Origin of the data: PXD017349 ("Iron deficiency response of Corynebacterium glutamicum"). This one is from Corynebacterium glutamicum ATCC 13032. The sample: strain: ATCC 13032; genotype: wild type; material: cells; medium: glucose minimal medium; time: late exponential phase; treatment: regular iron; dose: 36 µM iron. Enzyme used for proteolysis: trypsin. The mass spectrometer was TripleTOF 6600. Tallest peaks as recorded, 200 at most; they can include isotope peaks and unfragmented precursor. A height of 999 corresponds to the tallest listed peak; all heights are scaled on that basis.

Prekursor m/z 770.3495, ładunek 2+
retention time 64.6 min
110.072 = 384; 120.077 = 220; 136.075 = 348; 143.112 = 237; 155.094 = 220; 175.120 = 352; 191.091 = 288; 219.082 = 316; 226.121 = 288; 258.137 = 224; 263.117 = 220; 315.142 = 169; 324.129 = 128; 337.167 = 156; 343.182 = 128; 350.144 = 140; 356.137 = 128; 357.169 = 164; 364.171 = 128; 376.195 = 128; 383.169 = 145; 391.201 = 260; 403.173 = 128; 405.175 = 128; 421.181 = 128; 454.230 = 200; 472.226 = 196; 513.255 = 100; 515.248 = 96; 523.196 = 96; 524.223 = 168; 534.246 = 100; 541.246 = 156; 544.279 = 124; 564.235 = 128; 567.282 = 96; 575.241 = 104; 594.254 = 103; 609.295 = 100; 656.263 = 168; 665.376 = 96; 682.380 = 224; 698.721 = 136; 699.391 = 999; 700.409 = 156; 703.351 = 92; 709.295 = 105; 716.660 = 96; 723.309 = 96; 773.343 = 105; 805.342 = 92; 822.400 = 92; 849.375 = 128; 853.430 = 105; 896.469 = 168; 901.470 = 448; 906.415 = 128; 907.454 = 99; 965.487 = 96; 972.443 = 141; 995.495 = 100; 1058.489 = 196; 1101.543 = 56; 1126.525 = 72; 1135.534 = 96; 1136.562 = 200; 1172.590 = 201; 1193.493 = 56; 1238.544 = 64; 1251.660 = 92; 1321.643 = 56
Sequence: M[Oxidation]AADYASDPLGWAR, probability 90%
PTMs: oxidation on M1
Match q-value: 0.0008
Measured neutral mass: 1538.684 Da
Order not fixed by the main ion series: M1-A2, A3-D4, Y5-A6, S7-D8, P9-A13
Explained peaks: 699.391 = y6 | 901.470 = y8 | 175.120 = y1 | 136.075 = Y immonium | 219.082 = b2 | 226.121 = b3-64 | 682.380 = y6-17 | 472.226 = y4-17 | 1135.534 = y10 | 1321.643 = y12